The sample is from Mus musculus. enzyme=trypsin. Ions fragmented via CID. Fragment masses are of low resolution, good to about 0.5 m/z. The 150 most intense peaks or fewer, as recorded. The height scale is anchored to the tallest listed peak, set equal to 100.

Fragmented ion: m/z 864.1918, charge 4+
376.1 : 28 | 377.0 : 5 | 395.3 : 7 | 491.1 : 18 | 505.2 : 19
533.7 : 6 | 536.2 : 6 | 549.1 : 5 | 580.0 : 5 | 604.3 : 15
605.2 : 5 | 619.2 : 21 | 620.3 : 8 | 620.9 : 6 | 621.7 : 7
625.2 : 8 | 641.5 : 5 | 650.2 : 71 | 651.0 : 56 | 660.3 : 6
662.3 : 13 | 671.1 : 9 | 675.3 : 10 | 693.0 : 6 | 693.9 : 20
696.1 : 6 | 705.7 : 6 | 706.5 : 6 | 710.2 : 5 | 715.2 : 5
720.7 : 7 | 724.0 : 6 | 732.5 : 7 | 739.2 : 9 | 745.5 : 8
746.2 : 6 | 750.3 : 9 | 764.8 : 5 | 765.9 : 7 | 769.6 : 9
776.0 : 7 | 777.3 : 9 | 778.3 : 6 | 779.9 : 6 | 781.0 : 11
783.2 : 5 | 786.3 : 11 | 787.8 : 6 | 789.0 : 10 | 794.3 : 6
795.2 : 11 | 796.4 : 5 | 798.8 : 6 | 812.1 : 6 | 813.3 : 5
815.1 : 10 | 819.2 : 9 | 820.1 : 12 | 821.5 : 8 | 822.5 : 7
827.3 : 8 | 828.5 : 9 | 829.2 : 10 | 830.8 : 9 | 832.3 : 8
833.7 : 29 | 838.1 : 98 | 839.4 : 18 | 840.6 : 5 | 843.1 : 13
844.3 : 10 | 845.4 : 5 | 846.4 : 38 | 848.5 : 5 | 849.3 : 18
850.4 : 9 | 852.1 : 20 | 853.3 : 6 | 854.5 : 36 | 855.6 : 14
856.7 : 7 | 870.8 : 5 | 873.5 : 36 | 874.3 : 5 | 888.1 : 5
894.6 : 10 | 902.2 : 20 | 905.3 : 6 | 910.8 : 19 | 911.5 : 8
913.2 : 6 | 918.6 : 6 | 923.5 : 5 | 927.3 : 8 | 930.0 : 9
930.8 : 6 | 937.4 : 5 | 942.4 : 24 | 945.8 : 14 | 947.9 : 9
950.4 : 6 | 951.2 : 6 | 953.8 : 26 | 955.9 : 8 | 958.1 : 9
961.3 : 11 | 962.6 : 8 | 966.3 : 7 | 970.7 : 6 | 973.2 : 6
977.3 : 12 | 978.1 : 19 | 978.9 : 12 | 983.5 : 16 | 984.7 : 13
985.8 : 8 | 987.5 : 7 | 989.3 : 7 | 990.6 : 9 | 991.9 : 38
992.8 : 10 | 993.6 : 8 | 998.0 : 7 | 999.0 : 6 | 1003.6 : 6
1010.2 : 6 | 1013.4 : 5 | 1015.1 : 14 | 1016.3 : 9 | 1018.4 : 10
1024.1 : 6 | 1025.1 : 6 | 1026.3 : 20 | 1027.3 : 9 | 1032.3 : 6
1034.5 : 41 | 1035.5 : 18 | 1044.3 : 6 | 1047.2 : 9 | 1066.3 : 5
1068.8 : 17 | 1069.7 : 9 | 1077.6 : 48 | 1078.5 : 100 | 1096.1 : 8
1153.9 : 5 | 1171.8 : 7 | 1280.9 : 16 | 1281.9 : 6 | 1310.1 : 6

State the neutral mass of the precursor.
3452.738 Da, from (m/z − 1.00728) × 4.

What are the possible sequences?
[TMT6plex]-M[Oxidation]TTFQDSELSGELQAALSGPAEAGAAAVEK[TMT6plex] (99%)

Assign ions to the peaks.
* 650.2 = y12 2+ or b9 2+
* 1077.6 = b18 2+
* 1034.5 = b17 2+
* 854.5 = b5
* 376.1 = y1
* 942.4 = b15 2+ or y18 2+
* 505.2 = y2
* 978.1 = b16 2+
* 604.3 = y3
* 855.6 = b5 M+1
* 786.3 = y15 2+ or b12 2+
* 675.3 = y4
* 821.5 = y16 2+
* 605.2 = y3 M+1

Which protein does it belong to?
Caskin-1 (Caskin1, Q6P9K8), residues 653 to 682.